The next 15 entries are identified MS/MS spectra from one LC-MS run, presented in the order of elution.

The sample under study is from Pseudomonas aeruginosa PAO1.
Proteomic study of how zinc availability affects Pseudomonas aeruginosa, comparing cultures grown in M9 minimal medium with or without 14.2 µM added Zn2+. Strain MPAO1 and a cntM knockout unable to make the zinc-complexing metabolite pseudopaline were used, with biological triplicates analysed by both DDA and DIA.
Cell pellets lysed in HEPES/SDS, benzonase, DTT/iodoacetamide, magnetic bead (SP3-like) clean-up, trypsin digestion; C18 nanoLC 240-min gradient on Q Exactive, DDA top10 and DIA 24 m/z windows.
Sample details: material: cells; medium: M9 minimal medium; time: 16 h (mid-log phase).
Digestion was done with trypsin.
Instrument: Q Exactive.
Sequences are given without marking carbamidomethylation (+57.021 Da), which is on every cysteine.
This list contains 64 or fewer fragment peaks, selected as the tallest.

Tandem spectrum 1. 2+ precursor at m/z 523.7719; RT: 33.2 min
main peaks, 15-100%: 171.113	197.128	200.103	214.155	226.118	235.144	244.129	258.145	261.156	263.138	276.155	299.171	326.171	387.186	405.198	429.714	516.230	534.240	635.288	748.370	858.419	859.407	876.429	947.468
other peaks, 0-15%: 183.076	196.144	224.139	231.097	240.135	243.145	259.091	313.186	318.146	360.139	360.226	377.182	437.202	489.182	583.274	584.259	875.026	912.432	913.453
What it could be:
- VAQLTEEEK | 99%
Molecular formula: C44H75N11O18
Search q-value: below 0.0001
Order taken from the database: E8-K9
Assigned peaks: b2 at 171.113, int(AQ) at 200.103, int(TE) at 231.097, y2-H2O at 258.145, int(EE) at 259.091, y2 at 276.155, b3 at 299.171, int(AQL) at 313.186, y5²⁺ at 318.146, int(TEE) at 360.139, y3-H2O at 387.186, y3 at 405.198, y7-H2O²⁺ at 429.714, int(TEEE) at 489.182, y4-H2O at 516.230, y4 at 534.240, y5 at 635.288, y6 at 748.370, y7-H2O at 858.419, y7-NH3 at 859.407, y7 at 876.429, y8 at 947.468

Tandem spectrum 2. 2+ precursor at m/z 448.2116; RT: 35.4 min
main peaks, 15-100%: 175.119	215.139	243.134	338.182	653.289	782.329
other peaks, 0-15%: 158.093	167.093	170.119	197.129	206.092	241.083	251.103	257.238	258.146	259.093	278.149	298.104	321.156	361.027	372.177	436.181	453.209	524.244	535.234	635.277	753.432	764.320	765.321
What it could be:
- LEEADYR | 99%
Molecular formula: C38H58N10O15
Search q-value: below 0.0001
Order taken from the database: none
Assigned peaks: y1-NH3 at 158.093, y1 at 175.119, a2 at 215.139, int(EE-H2O) at 241.083, b2 at 243.134, int(EE) at 259.093, y2-NH3 at 321.156, y2 at 338.182, b3 at 372.177, y3-NH3 at 436.181, y3 at 453.209, y4 at 524.244, y5-H2O at 635.277, y5 at 653.289, y6-H2O at 764.320, y6 at 782.329

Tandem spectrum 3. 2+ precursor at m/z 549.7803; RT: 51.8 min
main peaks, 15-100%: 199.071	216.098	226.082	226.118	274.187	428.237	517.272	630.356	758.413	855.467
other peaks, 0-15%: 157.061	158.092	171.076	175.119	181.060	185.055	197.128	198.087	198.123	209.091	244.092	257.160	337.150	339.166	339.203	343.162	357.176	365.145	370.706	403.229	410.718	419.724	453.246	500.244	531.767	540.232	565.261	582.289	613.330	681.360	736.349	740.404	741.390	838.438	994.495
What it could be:
- NEPQLNEVR | 99%
Molecular formula: C45H75N15O17
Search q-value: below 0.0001
Order taken from the database: N1-E2
Assigned peaks: y1-NH3 at 158.092, y1 at 175.119, int(PQ-CO) at 198.123, a2 at 216.098, b2-H2O at 226.082, int(PQ) at 226.118, b2 at 244.092, y2-NH3 at 257.160, y2 at 274.187, int(LNE-H2O) at 339.166, int(PQL) at 339.203, int(NEV) at 343.162, int(LNE) at 357.176, y6-H2O²⁺ at 370.706, y3 at 403.229, y7-NH3²⁺ at 419.724, y7²⁺ at 428.237, int(PQLN) at 453.246, y4-NH3 at 500.244, y4 at 517.272, b5-NH3 at 565.261, b5 at 582.289, y5-NH3 at 613.330, y5 at 630.356, int(PQLNEV) at 681.360, y6-H2O at 740.404, y6-NH3 at 741.390, y6 at 758.413, y7-NH3 at 838.438, y7 at 855.467

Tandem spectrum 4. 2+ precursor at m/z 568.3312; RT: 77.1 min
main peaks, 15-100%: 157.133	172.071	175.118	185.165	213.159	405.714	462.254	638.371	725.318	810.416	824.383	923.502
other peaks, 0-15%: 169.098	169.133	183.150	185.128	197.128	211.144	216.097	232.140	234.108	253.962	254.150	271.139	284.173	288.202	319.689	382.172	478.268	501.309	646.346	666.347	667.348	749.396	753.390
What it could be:
- LVIGDHNVIR | 99%
Molecular formula: C50H86N16O14
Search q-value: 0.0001
Order taken from the database: L1-V2
Assigned peaks: y1 at 175.118, a2 at 185.165, b2 at 213.159, y2 at 288.202, y5²⁺ at 319.689, y7²⁺ at 405.714, y8²⁺ at 462.254, y4 at 501.309, y5 at 638.371, b7 at 749.396, y6 at 753.390, y7 at 810.416, y8 at 923.502

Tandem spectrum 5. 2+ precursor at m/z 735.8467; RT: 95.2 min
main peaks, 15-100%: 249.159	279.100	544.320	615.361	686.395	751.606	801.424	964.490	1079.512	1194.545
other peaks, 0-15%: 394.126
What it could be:
- LYDDYDAAQAGLR | 99%
Molecular formula: C64H95N17O23
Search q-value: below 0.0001
Order taken from the database: L1-Y2, Q9-R13
Assigned peaks: a2 at 249.159, int(YD) at 279.100, int(YDD) at 394.126, y5 at 544.320, y6 at 615.361, y7 at 686.395, y8 at 801.424, y9 at 964.490, y10 at 1079.512, y11 at 1194.545

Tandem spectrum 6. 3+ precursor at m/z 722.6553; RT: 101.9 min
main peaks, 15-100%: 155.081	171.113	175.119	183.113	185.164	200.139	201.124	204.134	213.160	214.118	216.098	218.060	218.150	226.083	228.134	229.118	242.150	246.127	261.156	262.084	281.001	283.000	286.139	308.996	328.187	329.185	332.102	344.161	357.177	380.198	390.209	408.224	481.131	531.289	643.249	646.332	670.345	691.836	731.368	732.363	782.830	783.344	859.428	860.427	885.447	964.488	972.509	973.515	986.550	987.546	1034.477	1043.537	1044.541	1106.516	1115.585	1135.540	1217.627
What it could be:
- INTCIGCNQACLDHTFGGK | 90%
Molecular formula: C88H140N28O30S3
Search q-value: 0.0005
Order taken from the database: I1-N2, C4-I5, G6-A10, C11-D13, H14-T15, G18-K19
Assigned peaks: a2 at 200.139, y2 at 204.134, b2 at 228.134, y3 at 261.156, b3 at 329.185, y4 at 408.224, y6 at 646.332, y14²⁺ at 782.830, y9 at 1034.477

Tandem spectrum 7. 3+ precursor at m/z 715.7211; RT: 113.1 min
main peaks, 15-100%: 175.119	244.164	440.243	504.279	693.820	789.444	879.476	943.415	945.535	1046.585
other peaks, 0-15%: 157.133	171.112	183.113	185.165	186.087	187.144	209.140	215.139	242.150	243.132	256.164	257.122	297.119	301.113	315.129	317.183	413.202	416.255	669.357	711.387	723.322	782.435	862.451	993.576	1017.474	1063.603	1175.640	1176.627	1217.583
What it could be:
- LGEQGALLDGQALPATGHQIR | 90%
Molecular formula: C92H153N29O30
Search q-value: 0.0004
Order taken from the database: L1-G2, E3-L7, D9-Q11, A12-L13, P14-A15, T16-I20
Assigned peaks: b2 at 171.112, y1 at 175.119, int(QG) at 186.087, int(QI) at 242.150, int(QGA) at 257.122, int(GEQ-H2O) at 297.119, int(DGQ) at 301.113, int(GEQ) at 315.129, y8²⁺ at 440.243, b7 at 669.357, y6 at 711.387, b8 at 782.435, y8-NH3 at 862.451, y8 at 879.476, y10 at 1063.603
Probably co-isolated: AAIETGVATLPYPK, 2+, precursor 715.90. Ions: y2 at 244.164, b3 at 256.164, y4 at 504.279, y7 at 789.444, y9 at 945.535, y10 at 1046.585

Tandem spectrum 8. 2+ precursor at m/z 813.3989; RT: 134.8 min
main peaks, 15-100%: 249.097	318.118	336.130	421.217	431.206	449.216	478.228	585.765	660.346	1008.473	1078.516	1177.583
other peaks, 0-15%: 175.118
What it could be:
- [-17.0265]-QHSLVAVFEGNDAAGK | 90%
Molecular formula: C71H108N20O24
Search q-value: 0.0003
Order taken from the database: Q1-H2, A6-K16
Assigned peaks: b2 at 249.097, b3-H2O at 318.118, b3 at 336.130, a4 at 421.217, b4-H2O at 431.206, b4 at 449.216, y11 at 1078.516, y12 at 1177.583

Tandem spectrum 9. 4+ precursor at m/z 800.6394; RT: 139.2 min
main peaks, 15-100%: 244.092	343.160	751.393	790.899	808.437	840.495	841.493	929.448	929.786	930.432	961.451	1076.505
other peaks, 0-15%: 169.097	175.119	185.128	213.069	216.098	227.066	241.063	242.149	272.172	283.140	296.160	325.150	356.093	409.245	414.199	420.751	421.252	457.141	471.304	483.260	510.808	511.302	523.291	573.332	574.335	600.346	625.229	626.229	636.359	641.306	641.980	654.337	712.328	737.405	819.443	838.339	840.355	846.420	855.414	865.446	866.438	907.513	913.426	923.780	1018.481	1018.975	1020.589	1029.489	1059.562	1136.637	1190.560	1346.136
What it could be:
- DQVAPPTINLDNPDEGCDLDLVAHEAKPR | 99%
Molecular formula: C135H215N39O49S
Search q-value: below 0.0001
Order taken from the database: D1-Q2, P5-D11, P13-D14, G16-D20, A26-K27
Assigned peaks: int(AP) at 169.097, y1 at 175.119, a2 at 216.098, b2-NH3 at 227.066, b2 at 244.092, y2 at 272.172, int(PPT) at 296.160, b3-H2O at 325.150, b3 at 343.160, int(PPTI) at 409.245, b4 at 414.199, int(LVAH) at 421.252, y4 at 471.304, y9²⁺ at 510.808, int(PPTIN) at 523.291, y5 at 600.346, y17³⁺ at 641.306, y6 at 737.405, y14²⁺ at 790.899, y7 at 808.437, y15-H2O²⁺ at 846.420, y15²⁺ at 855.414, y8 at 907.513, y25³⁺ at 929.448, y25³⁺ 13C at 929.786, y17²⁺ at 961.451, y18²⁺ at 1018.481, y18²⁺ 13C at 1018.975, y9 at 1020.589

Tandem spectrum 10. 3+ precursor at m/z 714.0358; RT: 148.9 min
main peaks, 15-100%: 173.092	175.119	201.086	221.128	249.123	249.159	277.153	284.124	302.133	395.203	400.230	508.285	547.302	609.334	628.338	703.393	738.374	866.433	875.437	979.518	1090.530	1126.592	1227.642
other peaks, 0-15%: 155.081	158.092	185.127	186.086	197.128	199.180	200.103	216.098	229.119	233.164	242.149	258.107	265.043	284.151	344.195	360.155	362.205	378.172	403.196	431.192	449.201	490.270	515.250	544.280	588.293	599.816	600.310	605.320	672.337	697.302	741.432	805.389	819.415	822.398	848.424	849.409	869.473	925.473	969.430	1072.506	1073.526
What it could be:
- TALAEDVGGGDLTAQLIDPQR | 90%
Molecular formula: C90H150N26O34
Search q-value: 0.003
Order taken from the database: T1-A2, L3-A14, Q15-L16, P19-Q20
Assigned peaks: b2-H2O at 155.081, y1-NH3 at 158.092, b2 at 173.092, y1 at 175.119, y4-H2O²⁺ at 249.123, y3 at 400.230, y4 at 515.250, y5 at 628.338, y16-NH3²⁺ at 819.415, y7 at 869.473
Probably co-isolated: AETFLQETIGYR, 2+, precursor 714.36. Ions: b2 at 201.086, b3 at 302.133, y3 at 395.203, b4 at 449.201, y4 at 508.285, y5 at 609.334, y6 at 738.374, y7 at 866.433, y8 at 979.518, y9 at 1126.592

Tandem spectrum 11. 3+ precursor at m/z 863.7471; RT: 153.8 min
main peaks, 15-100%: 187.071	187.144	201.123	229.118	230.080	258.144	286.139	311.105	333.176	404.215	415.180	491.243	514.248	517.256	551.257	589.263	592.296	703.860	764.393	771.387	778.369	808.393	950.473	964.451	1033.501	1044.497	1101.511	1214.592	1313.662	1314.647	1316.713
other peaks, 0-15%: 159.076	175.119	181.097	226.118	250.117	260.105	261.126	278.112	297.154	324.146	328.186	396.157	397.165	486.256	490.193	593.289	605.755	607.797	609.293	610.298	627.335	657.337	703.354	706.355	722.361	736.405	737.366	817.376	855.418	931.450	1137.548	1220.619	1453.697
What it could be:
- M[+15.9949]LDNVIDINYYSVPQAQNSNFK | 90%
Molecular formula: C114H173N29O38S
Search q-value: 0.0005
Order taken from the database: M1-L2, D3-N4, I6-D7, I8-N9, S12-V13, P14-Q15, N18-K22
Assigned peaks: b2 at 261.126, b4 at 490.193, y9²⁺ at 517.256, b5 at 589.263, y5 at 609.293, y11²⁺ at 610.298, y6 at 737.366, y7 at 808.393, b7 at 817.376, y9 at 1033.501, b9 at 1044.497

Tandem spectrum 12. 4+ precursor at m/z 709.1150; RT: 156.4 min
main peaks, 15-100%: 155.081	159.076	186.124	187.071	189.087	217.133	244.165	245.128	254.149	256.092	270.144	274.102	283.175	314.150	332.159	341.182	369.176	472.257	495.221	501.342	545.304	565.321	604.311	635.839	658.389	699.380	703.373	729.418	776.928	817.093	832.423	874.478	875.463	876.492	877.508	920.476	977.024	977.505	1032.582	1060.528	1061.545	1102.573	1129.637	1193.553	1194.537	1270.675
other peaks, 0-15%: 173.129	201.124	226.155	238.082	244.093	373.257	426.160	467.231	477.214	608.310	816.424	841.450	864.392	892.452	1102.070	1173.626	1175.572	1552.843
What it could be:
- DASIPFSYLGTEPGKPIGYSHDLQLK | 90%
Molecular formula: C130H197N31O40
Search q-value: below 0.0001
Order taken from the database: D1-A2, P5-F6, S7-Y8, G10-T11, P13-K15, G18-D22, L23-K26
Assigned peaks: a2 at 159.076, b2 at 187.071, b3-H2O at 256.092, b3 at 274.102, int(PGK) at 283.175, int(PFS-H2O) at 314.150, int(PFS) at 332.159, b4-H2O at 369.176, int(PFSY) at 495.221, y4 at 501.342, int(PFSYL) at 608.310, y11²⁺ at 635.839, y14²⁺ at 776.928, y22³⁺ at 816.424, y15²⁺ at 841.450, y17²⁺ at 920.476, y18²⁺ at 977.024, y9 at 1060.528, y20²⁺ at 1102.070, y20²⁺ 13C at 1102.573, y10 at 1173.626, y11 at 1270.675, y14 at 1552.843

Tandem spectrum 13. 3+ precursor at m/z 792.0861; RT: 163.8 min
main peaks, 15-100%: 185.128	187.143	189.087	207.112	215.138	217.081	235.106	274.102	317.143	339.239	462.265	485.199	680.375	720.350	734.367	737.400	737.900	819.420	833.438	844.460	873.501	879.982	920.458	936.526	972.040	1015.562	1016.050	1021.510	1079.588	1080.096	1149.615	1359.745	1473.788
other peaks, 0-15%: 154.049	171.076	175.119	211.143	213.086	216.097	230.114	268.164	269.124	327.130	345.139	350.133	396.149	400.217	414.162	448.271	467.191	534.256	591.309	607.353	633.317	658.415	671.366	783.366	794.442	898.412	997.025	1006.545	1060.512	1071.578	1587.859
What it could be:
- SEGASALATINPLKTTVEESLSR | 99%
Molecular formula: C100H172N28O38
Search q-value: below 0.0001
Order taken from the database: S1-E2, T9-I10, P12-L13, S20-S22
Assigned peaks: y1 at 175.119, int(AL) at 185.128, int(TI-CO) at 187.143, a2 at 189.087, int(PL) at 211.143, int(TI) at 215.138, int(GAS) at 216.097, b2 at 217.081, int(ASA) at 230.114, b3 at 274.102, a4 at 317.143, b4-H2O at 327.130, int(PLK) at 339.239, b4 at 345.139, int(ATIN) at 400.217, b5-H2O at 414.162, y4 at 462.265, b6-H2O at 485.199, y5 at 591.309, y12-H2O²⁺ at 671.366, y12²⁺ at 680.375, y6 at 720.350, y13²⁺ at 737.400, y13²⁺ 13C at 737.900, y7 at 819.420, y15²⁺ at 844.460, y16²⁺ at 879.982, y8 at 920.458, y17²⁺ at 936.526, y18²⁺ at 972.040, y19-H2O²⁺ at 1006.545, y19²⁺ at 1015.562, y9 at 1021.510, y21²⁺ at 1079.588, y21²⁺ 13C at 1080.096, y10 at 1149.615, y12 at 1359.745, y13 at 1473.788

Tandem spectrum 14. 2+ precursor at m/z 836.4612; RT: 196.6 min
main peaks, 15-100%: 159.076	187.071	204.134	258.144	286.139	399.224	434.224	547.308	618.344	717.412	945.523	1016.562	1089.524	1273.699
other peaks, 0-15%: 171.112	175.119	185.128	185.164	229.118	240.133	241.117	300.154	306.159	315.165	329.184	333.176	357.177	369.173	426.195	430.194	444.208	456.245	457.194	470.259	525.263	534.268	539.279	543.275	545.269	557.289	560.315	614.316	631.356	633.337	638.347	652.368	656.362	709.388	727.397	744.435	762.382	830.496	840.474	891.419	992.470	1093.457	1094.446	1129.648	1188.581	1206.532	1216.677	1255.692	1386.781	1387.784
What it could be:
- DAVIGSLADIVAITEGK | 99%
Molecular formula: C73H126N18O26
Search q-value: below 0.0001
Order taken from the database: D1-A2, G16-K17
Assigned peaks: a2 at 159.076, int(AV) at 171.112, b2 at 187.071, y2 at 204.134, int(DI) at 229.118, a3 at 258.144, b3 at 286.139, int(LAD) at 300.154, y3-H2O at 315.165, int(GSLA) at 329.184, y3 at 333.176, b4 at 399.224, y4 at 434.224, b5 at 456.245, b6-H2O at 525.263, b6 at 543.275, y5 at 547.308, y6 at 618.344, b7-H2O at 638.347, b7 at 656.362, b8-H2O at 709.388, y7 at 717.412, b8 at 727.397, y8 at 830.496, y9 at 945.523, y10 at 1016.562, y11 at 1129.648, y12 at 1216.677, y13-H2O at 1255.692, y13 at 1273.699, y14 at 1386.781, y14 13C at 1387.784
Probably co-isolated: LAGMEEEFGEILVPTEEVVEMR, 3+, precursor 836.41. Ions: y1 at 175.119, b2 at 185.128, y2 at 306.159, y4 at 534.268, y5 at 633.337, y6 at 762.382, y7 at 891.419, y8 at 992.470, y9 at 1089.524, b11 at 1206.532

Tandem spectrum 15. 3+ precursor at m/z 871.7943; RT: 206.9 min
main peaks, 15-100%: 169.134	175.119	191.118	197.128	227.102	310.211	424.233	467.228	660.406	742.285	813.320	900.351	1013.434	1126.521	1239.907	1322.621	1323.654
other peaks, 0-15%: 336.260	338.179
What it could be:
- AFPEPVPVEVLLPVLISACDEYR | 90%
Molecular formula: C121H189N27O35S
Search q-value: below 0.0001
Order taken from the database: A1-V14, C19-D20
Assigned peaks: int(PV-CO) at 169.134, y1 at 175.119, a2 at 191.118, int(PV) at 197.128, int(PE) at 227.102, int(LPV) at 310.211, y2 at 338.179, y3 at 467.228, y5 at 742.285, y6 at 813.320, y7 at 900.351, y8 at 1013.434, y9 at 1126.521